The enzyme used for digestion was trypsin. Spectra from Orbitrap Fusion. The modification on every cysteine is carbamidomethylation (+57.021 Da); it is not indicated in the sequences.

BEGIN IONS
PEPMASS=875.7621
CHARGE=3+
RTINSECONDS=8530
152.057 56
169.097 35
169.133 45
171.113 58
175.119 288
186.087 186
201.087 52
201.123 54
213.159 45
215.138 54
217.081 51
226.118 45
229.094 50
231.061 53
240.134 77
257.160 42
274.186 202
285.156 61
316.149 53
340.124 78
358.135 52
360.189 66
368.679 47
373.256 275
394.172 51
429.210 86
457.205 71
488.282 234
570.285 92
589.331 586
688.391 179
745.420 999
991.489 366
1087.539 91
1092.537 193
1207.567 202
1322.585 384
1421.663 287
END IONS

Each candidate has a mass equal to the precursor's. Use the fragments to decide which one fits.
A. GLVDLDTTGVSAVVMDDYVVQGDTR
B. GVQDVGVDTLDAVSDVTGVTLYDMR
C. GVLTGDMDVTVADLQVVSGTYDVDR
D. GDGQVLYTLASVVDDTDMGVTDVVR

D; GDGQVLYTLASVVDDTDMGVTDVVR. In terms of matched b and y ions, the counts are 2 for A, 2 for B, 1 for C and 15 for D.

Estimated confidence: 0.99
Fragment assignments:
- y1, 175.119
- y2, 274.186
- y3, 373.256
- y4, 488.282
- y5, 589.331
- y6, 688.391
- y7, 745.420
- y9, 991.489
- y10, 1092.537
- y11, 1207.567
- y12, 1322.585
- y13, 1421.663
- b4, 358.135
- b5, 457.205
- b6, 570.285
- y2-NH3, 257.160
- b4-H2O, 340.124
- b11-H2O, 1087.539
- a5, 429.210
- GQ internal, 186.087
- VT internal, 201.123
- VL internal, 213.159
- TL internal, 215.138
- DT internal, 217.081
- DD internal, 231.061
- GQV internal, 285.156
- VTD internal, 316.149